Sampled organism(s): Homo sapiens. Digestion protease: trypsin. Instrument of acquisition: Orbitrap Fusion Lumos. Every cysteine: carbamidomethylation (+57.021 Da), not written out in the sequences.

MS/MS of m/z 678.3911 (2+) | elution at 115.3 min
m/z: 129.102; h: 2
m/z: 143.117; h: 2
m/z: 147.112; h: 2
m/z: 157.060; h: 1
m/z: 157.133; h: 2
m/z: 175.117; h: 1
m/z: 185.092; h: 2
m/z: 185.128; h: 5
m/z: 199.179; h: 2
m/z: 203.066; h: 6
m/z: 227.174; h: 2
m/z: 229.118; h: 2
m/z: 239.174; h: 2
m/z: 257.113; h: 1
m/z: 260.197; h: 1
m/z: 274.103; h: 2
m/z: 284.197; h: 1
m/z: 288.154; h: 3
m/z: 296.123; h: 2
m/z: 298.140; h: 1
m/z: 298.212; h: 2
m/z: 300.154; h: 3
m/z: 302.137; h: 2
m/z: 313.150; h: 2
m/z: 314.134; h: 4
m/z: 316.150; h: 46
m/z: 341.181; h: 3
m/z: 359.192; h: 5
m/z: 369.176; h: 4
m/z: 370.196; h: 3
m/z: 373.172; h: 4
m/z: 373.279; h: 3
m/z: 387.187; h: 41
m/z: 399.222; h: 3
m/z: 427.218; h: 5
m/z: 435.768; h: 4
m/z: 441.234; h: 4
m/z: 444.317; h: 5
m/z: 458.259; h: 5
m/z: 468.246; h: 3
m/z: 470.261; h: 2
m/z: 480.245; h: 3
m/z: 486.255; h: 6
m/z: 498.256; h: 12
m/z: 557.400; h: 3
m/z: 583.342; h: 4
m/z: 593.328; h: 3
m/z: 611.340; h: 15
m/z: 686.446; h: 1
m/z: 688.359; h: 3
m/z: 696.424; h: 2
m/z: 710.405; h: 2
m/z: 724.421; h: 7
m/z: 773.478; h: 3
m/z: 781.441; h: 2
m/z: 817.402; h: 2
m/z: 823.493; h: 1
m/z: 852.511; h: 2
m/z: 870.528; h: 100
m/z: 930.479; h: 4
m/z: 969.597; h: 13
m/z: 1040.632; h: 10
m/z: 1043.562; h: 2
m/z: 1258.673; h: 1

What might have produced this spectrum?
* SDLAVPSELALLK, 99%

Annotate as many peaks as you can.
870.528 -> y8; 316.150 -> b3; 387.187 -> b4; 611.340 -> int. PSELAL; 969.597 -> y9; 498.256 -> int. PSELA; 1040.632 -> y10; 486.255 -> b5; 203.066 -> b2; 444.317 -> y4; 359.192 -> a4; 427.218 -> int. PSEL; 185.128 -> int. LA; 458.259 -> a5; 435.768 -> y8^2; 369.176 -> b4-H2O; 314.134 -> int. PSE; 373.279 -> y3; 300.154 -> int. DLA; 773.478 -> y7; 557.400 -> y5; 288.154 -> a3; 399.222 -> int. DLAV; 468.246 -> b5-H2O; 229.118 -> int. DL; 147.112 -> y1; 199.179 -> int. LL-CO; 157.133 -> int. LA-CO; 298.212 -> int. LAL; 852.511 -> y8-H2O; 296.123 -> int. PSE-H2O; 227.174 -> int. LL; 129.102 -> y1-H2O; 185.092 -> int. PS; 686.446 -> y6; 284.197 -> int. LAV; 260.197 -> y2; 298.140 -> b3-H2O

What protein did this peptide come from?
Galectin-3-binding protein (LGALS3BP, Q08380), residues 311 to 323.

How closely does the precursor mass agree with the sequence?
The theoretical value, m/z 678.3927, yields a relative error of -2.3 ppm.